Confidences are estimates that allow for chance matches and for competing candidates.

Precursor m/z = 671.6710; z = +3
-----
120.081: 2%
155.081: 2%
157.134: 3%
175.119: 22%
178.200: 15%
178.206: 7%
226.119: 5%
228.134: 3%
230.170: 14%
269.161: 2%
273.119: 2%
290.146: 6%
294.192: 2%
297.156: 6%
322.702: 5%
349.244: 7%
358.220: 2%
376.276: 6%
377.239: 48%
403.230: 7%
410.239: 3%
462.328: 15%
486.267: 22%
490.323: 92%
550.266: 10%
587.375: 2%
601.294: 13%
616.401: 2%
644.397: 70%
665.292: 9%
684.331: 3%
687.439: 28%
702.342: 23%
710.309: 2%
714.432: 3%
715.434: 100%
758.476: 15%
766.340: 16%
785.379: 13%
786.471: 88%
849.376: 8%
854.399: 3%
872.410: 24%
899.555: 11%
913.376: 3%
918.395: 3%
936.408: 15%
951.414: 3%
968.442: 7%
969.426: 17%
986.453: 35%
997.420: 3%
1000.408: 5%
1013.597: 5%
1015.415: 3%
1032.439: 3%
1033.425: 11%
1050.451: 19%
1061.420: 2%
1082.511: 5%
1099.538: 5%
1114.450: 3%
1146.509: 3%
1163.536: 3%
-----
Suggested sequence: [TMT6plex]-FIPGAALNSM[Oxidation]TDM[Oxidation]LDR (near certain)
Mods: a TMT 6/10/11-plex tag on the N-terminus, oxidation on M10 and oxidation on M13 | Formula: C83[13C]4H142N21[15N]O28S2 | Monoisotopic mass: 2011.9910 Da | Precursor mass error: +0.1 ppm | Share of listed intensity explained: 79% | Backbone bonds with an ion: 15 of 15 | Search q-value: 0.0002 | Protein: Isoleucine--tRNA ligase, mitochondrial (Iars2, Q8BIJ6) | Position in protein: 501-516 | Species: Mus musculus | Observed mass: 2011.991 Da
Peaks accounted for:
| m/z | ion |
|---|---|
| 175.119 | y1 |
| 290.146 | y2 |
| 403.230 | y3 |
| 550.266 | y4 |
| 665.292 | y5 |
| 766.340 | y6 |
| 913.376 | y7 |
| 1000.408 | y8 |
| 1114.450 | y9 |
| 377.239 | b1 |
| 490.323 | b2 |
| 587.375 | b3 |
| 644.397 | b4 |
| 715.434 | b5 |
| 786.471 | b6 |
| 899.555 | b7 |
| 1013.597 | b8 |
| 273.119 | y2-NH3 |
| 486.267 | y4-CH4SO |
| 601.294 | y5-CH4SO |
| 702.342 | y6-CH4SO |
| 849.376 | y7-CH4SO |
| 936.408 | y8-CH4SO |
| 1050.451 | y9-CH4SO |
| 1163.536 | y10-CH4SO |
| 349.244 | a1 |
| 462.328 | a2 |
| 616.401 | a4 |
| 687.439 | a5 |
| 758.476 | a6 |
| 155.081 | internal PG |
| 226.119 | internal PGA |
| 228.134 | internal LN |
| 297.156 | internal PGAA |
| 410.239 | internal PGAAL |
| 120.081 | immonium F |
| 230.170 | cleaved tag |

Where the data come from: Origin (species): Mus musculus. Recorded for this sample: run type: fraction series; material: liver; genotype: Hlcs floxed; time: 24 h fasted; tmt mix: eGFP-injected control and iCre-injected Hlcs liver knockout; fraction: 6. Protease for the digest: trypsin. Setup: Orbitrap Fusion Lumos, HCD.